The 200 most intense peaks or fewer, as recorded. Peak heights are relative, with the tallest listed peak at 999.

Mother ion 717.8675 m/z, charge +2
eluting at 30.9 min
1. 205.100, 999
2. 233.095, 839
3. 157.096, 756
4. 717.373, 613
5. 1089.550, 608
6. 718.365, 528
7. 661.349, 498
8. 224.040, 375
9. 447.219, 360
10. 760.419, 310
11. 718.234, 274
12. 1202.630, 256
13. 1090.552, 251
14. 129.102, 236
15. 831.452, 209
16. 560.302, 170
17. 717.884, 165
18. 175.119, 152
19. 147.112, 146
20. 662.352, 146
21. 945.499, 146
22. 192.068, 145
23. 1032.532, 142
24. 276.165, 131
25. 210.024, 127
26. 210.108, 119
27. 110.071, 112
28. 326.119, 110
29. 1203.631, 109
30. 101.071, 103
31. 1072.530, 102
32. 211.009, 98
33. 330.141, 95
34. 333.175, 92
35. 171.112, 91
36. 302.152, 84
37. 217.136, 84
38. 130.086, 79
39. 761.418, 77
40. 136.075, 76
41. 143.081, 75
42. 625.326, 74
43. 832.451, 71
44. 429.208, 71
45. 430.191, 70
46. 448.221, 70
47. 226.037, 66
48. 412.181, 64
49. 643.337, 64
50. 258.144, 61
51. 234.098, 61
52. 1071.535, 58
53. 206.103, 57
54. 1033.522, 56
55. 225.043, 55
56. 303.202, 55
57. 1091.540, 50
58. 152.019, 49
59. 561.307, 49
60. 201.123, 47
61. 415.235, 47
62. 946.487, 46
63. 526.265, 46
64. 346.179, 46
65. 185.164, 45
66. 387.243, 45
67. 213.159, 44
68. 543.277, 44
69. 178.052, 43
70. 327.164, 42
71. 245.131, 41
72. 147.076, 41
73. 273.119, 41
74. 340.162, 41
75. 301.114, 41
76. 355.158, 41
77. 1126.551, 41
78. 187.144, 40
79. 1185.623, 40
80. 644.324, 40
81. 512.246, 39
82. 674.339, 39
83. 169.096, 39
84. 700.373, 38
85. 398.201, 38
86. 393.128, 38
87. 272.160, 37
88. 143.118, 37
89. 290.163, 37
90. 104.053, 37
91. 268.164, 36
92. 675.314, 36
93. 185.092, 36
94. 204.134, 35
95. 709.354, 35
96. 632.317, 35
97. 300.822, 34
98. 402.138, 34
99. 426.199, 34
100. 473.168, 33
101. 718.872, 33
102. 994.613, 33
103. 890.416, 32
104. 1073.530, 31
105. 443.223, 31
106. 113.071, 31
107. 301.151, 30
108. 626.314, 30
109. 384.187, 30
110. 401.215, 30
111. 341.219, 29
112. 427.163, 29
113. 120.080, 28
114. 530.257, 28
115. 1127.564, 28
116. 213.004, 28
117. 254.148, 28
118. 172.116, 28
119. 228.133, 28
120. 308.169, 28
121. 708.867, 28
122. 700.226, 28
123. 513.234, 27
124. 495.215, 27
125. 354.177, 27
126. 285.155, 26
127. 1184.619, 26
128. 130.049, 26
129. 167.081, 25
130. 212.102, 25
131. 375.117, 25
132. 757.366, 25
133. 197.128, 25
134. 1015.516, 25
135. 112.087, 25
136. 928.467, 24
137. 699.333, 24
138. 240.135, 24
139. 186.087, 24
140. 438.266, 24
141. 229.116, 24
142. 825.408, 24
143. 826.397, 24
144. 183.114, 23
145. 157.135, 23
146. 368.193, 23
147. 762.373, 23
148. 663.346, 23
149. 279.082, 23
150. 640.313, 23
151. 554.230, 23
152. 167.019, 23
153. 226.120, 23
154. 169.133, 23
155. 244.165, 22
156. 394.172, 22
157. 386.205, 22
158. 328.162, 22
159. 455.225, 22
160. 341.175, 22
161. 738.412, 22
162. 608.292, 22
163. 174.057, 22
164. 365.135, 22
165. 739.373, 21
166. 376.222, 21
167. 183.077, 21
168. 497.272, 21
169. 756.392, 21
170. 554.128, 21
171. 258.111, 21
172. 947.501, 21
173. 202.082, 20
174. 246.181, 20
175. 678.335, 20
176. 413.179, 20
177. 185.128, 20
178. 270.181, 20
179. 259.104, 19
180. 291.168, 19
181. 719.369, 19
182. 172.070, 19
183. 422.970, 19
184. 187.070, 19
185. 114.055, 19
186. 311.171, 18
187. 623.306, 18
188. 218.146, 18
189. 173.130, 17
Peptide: TMIGSNAVTINGEK
Estimated probability: 0.99
Elemental formula: C59H103N17O22S; Monoisotopic mass: 1433.7184 Da; Bond coverage: 11 of 13; Stretches of unproven order: T1-M2, G12-E13
Explained peaks: y1 (147.112) | y3 (333.175) | y4 (447.219) | y5 (560.302) | y6 (661.349) | y7 (760.419) | y8 (831.452) | y9 (945.499) | y10 (1032.532) | y11 (1089.550) | y12 (1202.630) | b2 (233.095) | b3 (346.179) | b7 (675.314) | y1-H2O (129.102) | y1-NH3 (130.086) | y2-H2O (258.144) | y4-H2O (429.208) | y4-NH3 (430.191) | y5-NH3 (543.277) | y6-H2O (643.337) | y6-NH3 (644.324) | y9-NH3 (928.467) | y11-H2O (1071.535) | y11-NH3 (1072.530) | y12-H2O (1184.619) | a2 (205.100) | parent-H2O²⁺ (708.867) | parent-NH3²⁺ (709.354) | IG-CO internal (143.118) | IG internal (171.112) | NG internal (172.070) | VT-H2O internal (183.114) | NA internal (186.087) | GE internal (187.070) | VT internal (201.123) | SN internal (202.082) | MI-CO internal (217.136) | IN internal (228.133) | MI internal (245.131) | AVT-H2O internal (254.148) | GSN internal (259.104) | AVT internal (272.160) | SNA internal (273.119) | NAV internal (285.155) | NGE internal (301.114) | MIG internal (302.152) | GSNA internal (330.141) | NAVT internal (386.205) | M immonium (104.053) | IG internal isotope (172.116) | a2 isotope (206.103) | b2 isotope (234.098) | y4 isotope (448.221) | y5 isotope (561.307) | y6 isotope (662.352) | y7 isotope (761.418) | y8 isotope (832.451) | y11-NH3 isotope (1073.530) | y11 isotope (1090.552) | y12 isotope (1203.631)

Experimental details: The proteins had been digested by trypsin. Instrument used: Q Exactive HF.